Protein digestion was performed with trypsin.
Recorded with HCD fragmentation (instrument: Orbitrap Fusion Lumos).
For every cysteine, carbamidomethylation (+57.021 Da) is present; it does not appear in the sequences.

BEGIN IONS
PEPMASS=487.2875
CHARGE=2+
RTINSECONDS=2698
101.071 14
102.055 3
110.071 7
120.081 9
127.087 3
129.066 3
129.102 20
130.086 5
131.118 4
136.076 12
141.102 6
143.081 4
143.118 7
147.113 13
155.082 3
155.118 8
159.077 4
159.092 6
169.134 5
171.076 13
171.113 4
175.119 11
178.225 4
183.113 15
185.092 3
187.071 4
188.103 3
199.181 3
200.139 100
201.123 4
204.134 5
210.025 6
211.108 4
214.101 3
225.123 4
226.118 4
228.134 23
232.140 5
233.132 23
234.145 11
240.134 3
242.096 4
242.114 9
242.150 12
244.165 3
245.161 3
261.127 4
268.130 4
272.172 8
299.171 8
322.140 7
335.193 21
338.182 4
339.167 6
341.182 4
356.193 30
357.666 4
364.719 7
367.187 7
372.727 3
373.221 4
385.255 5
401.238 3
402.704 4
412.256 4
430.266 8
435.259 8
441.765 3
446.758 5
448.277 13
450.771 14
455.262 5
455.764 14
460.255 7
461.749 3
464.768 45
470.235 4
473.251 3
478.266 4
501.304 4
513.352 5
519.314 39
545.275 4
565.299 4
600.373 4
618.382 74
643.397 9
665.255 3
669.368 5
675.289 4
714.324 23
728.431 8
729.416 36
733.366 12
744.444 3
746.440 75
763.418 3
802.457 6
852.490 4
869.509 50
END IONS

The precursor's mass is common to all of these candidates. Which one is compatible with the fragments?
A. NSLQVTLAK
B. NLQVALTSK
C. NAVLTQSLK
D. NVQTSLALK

The answer is B. Matched b and y ions per candidate: 2 for A, 11 for B, 2 for C and 2 for D.

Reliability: 0.99
Fragment ions: 101.071 -> imm(Q) | 129.102 -> y_1-18 | 130.086 -> y_1-17 | 143.118 -> int VA-28 | 147.113 -> y_1 | 171.113 -> int VA | 200.139 -> a_2 | 211.108 -> b_2-17 | 228.134 -> b_2 | 234.145 -> y_2 | 242.150 -> int LQ | 299.171 -> int QVA | 335.193 -> y_3 | 338.182 -> b_3-18 | 339.167 -> b_3-17 | 356.193 -> b_3 | 364.719 -> y_7-18^2 | 412.256 -> int LQVA | 430.266 -> y_8^2 | 448.277 -> y_4 | 455.262 -> b_4 | 501.304 -> y_5-18 | 519.314 -> y_5 | 600.373 -> y_6-18 | 618.382 -> y_6 | 728.431 -> y_7-18 | 729.416 -> y_7-17 | 746.440 -> y_7